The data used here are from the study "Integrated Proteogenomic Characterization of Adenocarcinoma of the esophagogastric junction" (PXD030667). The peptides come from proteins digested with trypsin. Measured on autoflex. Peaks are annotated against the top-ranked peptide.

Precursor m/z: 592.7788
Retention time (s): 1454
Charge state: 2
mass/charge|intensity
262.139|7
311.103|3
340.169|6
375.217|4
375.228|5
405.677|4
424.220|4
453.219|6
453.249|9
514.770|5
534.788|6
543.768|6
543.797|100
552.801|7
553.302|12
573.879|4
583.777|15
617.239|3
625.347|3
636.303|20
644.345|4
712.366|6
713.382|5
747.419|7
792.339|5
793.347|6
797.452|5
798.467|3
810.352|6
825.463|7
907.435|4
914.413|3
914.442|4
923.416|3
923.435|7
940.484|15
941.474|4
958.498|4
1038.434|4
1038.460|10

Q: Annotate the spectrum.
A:
y2 262.139
b3-H3PO4 340.169
y3 375.228
b7^2 405.677
b8-H2O^2 453.219
b4-H3PO4 453.249
precursor-H3PO4^2 543.797
precursor-H2O^2 583.777
b6-H3PO4 625.347
b7-H3PO4 712.366
y7 747.419
b7-H2O 792.339
b7 810.352
b8-H3PO4 825.463
y8 914.413
b8 923.435
b9-H3PO4 940.484
b9 1038.460

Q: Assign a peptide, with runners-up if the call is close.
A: RNS(+79.97)LTASLDK (confidence 98%)

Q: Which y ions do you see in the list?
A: y2, y3, y7 and y8.

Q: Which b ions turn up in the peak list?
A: b7, b8 and b9.

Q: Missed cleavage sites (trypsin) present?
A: Missed after R1; count 1.